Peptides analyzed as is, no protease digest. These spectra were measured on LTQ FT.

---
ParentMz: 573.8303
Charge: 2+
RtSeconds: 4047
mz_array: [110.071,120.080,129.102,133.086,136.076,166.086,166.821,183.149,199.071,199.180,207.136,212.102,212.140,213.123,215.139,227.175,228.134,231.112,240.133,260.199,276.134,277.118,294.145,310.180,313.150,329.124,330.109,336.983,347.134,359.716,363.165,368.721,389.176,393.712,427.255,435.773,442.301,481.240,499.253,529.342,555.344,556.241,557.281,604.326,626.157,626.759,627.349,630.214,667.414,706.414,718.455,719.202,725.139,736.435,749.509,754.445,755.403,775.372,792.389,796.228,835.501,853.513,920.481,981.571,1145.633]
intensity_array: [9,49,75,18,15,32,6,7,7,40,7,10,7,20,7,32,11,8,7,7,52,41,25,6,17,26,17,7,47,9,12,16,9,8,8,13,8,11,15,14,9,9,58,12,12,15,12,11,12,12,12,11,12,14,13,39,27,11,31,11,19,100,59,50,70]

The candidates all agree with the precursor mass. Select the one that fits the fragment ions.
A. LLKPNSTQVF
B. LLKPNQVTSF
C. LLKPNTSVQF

Candidate C: LLKPNTSVQF. Number of matched b and y ions: 6 for A, 5 for B and 10 for C.

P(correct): 99%
Interpreted peaks:
- 853.513: b8
- 920.481: y8
- 276.134: y2-H2O
- 981.571: b9
- 120.080: immonium F
- 277.118: y2-NH3
- 199.180: a2
- 754.445: b7
- 166.086: y1
- 227.175: b2
- 792.389: y7
- 294.145: y2
- 835.501: b8-H2O
- 313.150: PNT internal
- 368.721: b7-H2O 2+
- 499.253: PNTSV internal
- 736.435: b7-H2O
- 667.414: b6
- 228.134: VQ internal
- 212.102: PN internal
- 427.255: b8 2+